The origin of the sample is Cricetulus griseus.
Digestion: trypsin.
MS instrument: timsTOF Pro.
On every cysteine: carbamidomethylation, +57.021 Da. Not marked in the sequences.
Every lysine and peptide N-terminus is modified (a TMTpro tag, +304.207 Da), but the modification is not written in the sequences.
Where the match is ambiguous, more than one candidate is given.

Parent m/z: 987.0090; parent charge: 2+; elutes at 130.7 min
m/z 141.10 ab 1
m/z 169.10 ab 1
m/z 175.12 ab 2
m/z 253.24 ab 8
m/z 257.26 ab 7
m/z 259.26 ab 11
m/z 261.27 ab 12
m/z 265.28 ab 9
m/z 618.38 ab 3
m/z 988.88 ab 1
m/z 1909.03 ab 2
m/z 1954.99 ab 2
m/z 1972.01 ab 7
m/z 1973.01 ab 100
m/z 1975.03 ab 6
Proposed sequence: DVVPAVYDCTLNFR (prob. 60%); else anything else (prob. 40%)
Labelled peaks:
m/z 141.10 ab 1 annotation unassigned
m/z 169.10 ab 1 annotation unassigned
m/z 175.12 ab 2 annotation y1
m/z 253.24 ab 8 annotation unassigned
m/z 257.26 ab 7 annotation unassigned
m/z 259.26 ab 11 annotation unassigned
m/z 261.27 ab 12 annotation unassigned
m/z 265.28 ab 9 annotation unassigned
m/z 618.38 ab 3 annotation b3
m/z 988.88 ab 1 annotation unassigned
m/z 1909.03 ab 2 annotation unassigned
m/z 1954.99 ab 2 annotation unassigned
m/z 1972.01 ab 7 annotation unassigned
m/z 1973.01 ab 100 annotation parent
m/z 1975.03 ab 6 annotation unassigned